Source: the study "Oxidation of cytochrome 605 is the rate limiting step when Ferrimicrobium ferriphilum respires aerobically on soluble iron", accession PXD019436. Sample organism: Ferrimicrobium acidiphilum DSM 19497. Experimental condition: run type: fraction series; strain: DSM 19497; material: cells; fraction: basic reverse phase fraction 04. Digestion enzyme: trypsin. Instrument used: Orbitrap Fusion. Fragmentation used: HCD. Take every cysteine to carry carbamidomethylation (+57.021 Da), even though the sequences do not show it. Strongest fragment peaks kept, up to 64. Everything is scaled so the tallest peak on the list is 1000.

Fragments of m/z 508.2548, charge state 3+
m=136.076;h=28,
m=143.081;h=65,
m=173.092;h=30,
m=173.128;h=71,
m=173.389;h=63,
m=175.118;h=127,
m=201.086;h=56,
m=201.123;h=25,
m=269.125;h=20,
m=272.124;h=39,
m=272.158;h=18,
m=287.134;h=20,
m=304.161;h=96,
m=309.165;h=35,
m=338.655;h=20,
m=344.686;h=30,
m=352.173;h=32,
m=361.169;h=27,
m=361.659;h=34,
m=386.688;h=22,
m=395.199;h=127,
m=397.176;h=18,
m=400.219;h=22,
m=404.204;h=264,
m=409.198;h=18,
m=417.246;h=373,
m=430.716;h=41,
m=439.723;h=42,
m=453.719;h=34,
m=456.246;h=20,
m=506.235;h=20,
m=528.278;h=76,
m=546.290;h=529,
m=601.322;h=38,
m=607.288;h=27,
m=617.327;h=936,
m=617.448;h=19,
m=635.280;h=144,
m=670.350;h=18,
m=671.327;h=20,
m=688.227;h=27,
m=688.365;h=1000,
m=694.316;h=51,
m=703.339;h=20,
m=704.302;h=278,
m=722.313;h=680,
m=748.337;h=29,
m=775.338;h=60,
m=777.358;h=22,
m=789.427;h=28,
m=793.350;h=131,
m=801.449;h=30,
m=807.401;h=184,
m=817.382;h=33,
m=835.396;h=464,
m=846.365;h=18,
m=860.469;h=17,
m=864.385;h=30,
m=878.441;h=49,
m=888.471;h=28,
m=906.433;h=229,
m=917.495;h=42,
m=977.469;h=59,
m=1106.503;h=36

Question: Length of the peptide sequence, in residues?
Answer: 13 residues.

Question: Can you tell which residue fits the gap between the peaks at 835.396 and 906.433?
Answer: Observed difference: 71.037. Matching residue: alanine (A). Residue mass: 71.037.

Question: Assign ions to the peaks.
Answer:
mz,ion
136.076,imm Y
143.081,internal AA
173.092,internal AE-CO
173.128,internal SI-CO
175.118,y1
201.086,internal AE
201.123,internal SI
272.124,internal AAE
272.158,internal SIA
287.134,y2-NH3
304.161,y2
309.165,y5^2
344.686,y6^2
361.659,b6^2
400.219,y3-NH3
409.198,b7-H2O^2
417.246,y3
453.719,b8^2
506.235,b4
528.278,y4-H2O
546.290,y4
607.288,a5
617.327,y5
635.280,b5
670.350,y6-H2O
688.365,y6
694.316,a6
704.302,b6-H2O
722.313,b6
801.449,y7
807.401,a7
817.382,b7-H2O
835.396,b7
878.441,a8
888.471,y8
906.433,b8
977.469,b9
1106.503,b10

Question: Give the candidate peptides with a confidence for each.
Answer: GERYESIAAEIER - near certain

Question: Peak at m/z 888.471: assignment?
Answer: m/z 888.471 = y8; the last 8 residues (SIAAEIER), charge 1+.

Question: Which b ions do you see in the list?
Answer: b4, b5, b6, b7, b8, b9 and b10.

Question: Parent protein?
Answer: Phospho-2-dehydro-3-deoxyheptonate aldolase (aroH1, A0A0D8FY20), residues 196 to 208.